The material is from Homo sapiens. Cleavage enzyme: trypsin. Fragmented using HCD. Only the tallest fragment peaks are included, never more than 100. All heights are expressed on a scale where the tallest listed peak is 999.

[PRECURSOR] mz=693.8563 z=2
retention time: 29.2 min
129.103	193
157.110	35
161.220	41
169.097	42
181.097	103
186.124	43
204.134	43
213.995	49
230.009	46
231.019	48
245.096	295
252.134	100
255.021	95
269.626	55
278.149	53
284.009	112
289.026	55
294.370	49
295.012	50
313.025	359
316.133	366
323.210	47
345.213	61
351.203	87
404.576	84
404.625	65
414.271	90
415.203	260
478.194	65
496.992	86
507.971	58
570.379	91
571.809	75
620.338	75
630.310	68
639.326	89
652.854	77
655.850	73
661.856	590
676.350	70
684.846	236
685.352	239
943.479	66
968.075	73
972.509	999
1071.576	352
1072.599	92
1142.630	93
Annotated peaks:
129.103 y1-H2O
169.097 int PA
181.097 b2-CH4SO
186.124 y2-H2O
204.134 y2
245.096 b2
252.134 b3-CH4SO
316.133 b3
351.203 b4-CH4SO
414.271 y4
415.203 b4
570.379 y5
571.809 y11 2+
620.338 y12 2+
661.856 prec-CH4SO 2+
684.846 prec-H2O 2+
685.352 prec-NH3 2+
972.509 y9
1071.576 y10
1142.630 y11
Likeliest peptide: M(+15.99)PAVGTEDRPLGK (secure, 99%)
Elemental formula: C58H99N17O20S
Calculated monoisotopic mass: 1385.6973 Da
Share of listed intensity explained: 67%
Cleavages seen: 7 of 12
Species: Homo sapiens
Order taken from the database: G5-D8, P10-L11, G12-K13